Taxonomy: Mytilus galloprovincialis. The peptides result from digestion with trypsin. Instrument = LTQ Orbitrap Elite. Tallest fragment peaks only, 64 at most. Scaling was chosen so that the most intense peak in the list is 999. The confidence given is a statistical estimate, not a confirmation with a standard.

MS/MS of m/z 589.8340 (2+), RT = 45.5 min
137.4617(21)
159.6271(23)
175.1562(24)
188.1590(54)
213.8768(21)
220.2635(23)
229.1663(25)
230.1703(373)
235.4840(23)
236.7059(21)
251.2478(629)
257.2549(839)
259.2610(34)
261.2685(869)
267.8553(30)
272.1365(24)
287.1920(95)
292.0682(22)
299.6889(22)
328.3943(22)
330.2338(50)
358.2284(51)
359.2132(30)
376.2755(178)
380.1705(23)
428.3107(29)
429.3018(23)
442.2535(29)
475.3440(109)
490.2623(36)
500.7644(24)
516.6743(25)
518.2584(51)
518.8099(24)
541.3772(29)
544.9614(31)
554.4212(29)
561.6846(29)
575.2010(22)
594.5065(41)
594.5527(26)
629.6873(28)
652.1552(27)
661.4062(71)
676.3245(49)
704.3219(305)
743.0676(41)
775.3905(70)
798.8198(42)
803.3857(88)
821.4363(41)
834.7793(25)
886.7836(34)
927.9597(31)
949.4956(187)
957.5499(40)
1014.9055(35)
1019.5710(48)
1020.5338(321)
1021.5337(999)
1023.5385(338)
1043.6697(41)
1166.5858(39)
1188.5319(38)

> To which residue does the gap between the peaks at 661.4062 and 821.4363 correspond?
The spacing comes out at 160.0301. That corresponds to cysteine (C) with carbamidomethylation, residue mass 160.0306.

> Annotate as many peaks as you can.
y1 (376.2755); y2 (475.3440); y4 (661.4062); y5 (821.4363); b1 (287.1920); b2 (358.2284); b3 (518.2584); b5 (704.3219); b6 (803.3857); a2 (330.2338); a3 (490.2623); a5 (676.3245); a6 (775.3905); intact tag (230.1703)

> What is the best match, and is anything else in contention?
[TMT6plex]-GAC[Carbamidomethyl]GEVK[TMT6plex]
Match confidence: strong, 95%
Competing matches: none close

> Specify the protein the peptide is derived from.
Serine/threonine-protein kinase Chk2 (MGAL_10B060534, A0A8B6BTP5), residues 165 to 171.